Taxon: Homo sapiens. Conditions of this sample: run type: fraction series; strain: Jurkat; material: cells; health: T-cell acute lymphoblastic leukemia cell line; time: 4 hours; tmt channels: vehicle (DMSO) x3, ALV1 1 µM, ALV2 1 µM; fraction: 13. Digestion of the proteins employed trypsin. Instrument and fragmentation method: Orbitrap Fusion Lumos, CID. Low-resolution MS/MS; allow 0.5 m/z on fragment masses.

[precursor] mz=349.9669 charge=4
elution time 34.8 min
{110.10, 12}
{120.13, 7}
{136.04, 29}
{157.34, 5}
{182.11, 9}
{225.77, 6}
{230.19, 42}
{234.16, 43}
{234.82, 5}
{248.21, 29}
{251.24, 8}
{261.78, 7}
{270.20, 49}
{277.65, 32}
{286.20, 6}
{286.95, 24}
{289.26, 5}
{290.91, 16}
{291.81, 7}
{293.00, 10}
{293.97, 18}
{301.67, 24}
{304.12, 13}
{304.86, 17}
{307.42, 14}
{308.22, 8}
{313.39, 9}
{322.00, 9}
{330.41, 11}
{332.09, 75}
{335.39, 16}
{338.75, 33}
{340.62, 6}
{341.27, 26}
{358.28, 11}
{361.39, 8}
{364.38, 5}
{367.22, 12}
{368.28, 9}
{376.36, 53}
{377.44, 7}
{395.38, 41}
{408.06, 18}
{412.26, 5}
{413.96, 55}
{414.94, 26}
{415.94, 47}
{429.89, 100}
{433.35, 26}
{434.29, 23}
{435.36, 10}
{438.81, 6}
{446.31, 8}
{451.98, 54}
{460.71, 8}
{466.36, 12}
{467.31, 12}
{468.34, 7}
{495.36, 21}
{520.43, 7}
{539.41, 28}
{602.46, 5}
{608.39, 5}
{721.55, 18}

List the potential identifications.
[+229.1629]-QHLLHYK[+229.1629]
Est. probability: 0.99

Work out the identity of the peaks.
ion	m/z
y(1)	376.36
y(2)	539.41
y(2)^2	270.20
y(3)^2	338.75
y(4)^2	395.38
y(5)^2	451.98
y(6)^2	520.43
b(1)	358.28
b(2)	495.36
b(2)^2	248.21
b(3)	608.39
b(3)^2	304.86
b(4)	721.55
b(4)^2	361.39
b(5)^2	429.89
imm(H)	110.10
imm(Y)	136.04
y(1) M+1	377.44

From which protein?
RNA polymerase II-associated protein 1 (RPAP1, Q9BWH6), residues 1348 to 1354.

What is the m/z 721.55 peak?
For m/z 721.55, the assignment is b(4): the first 4 residues (QHLL), charge 1+.

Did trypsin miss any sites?
Missed sites: 0.